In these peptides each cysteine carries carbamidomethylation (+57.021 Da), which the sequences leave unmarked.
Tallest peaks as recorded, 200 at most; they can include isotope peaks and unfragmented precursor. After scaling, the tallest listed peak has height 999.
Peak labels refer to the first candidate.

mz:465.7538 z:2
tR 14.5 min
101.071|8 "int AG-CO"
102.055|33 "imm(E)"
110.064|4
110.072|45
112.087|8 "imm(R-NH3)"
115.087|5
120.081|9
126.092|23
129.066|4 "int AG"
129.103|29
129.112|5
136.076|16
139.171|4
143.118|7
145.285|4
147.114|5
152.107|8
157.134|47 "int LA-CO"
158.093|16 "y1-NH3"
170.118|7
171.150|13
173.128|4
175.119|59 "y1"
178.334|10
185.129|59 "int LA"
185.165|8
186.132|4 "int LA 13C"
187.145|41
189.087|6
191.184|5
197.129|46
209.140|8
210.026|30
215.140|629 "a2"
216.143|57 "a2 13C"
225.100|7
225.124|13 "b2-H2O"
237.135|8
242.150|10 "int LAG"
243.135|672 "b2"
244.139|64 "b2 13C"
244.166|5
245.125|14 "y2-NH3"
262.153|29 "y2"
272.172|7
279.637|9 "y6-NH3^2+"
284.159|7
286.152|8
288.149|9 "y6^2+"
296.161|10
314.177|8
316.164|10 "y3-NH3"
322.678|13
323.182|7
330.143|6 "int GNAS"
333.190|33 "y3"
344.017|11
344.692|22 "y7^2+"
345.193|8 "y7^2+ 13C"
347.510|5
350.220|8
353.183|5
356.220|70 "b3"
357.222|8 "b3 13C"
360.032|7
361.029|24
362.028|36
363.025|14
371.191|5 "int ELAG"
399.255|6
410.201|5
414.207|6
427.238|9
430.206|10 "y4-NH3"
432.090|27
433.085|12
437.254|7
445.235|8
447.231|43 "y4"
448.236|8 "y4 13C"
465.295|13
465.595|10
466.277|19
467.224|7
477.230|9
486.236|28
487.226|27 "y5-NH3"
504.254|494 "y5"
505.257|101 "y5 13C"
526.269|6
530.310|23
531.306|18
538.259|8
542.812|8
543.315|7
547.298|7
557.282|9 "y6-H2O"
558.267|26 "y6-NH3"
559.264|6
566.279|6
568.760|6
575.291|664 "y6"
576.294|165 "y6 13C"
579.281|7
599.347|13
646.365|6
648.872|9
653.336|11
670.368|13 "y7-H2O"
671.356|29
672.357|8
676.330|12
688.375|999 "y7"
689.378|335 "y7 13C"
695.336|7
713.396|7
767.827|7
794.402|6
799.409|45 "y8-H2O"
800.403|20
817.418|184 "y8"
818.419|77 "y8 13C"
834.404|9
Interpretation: LELAGNASR (99%)
Calculated mass: 929.4930 Da | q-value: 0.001 | Source protein: Histone H2A type 1-A (H2AC1, Q96QV6) | Peptide ends: one end was not made by the enzyme | Order taken from the database: none

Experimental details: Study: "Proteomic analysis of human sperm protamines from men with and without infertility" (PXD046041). Sample from Homo sapiens. The sample: material: sperm; extract: acid-extracted protamines, gel bands of protamine 1 and 2. The protein sample was treated with trypsin for digestion. Run on Orbitrap Fusion Lumos.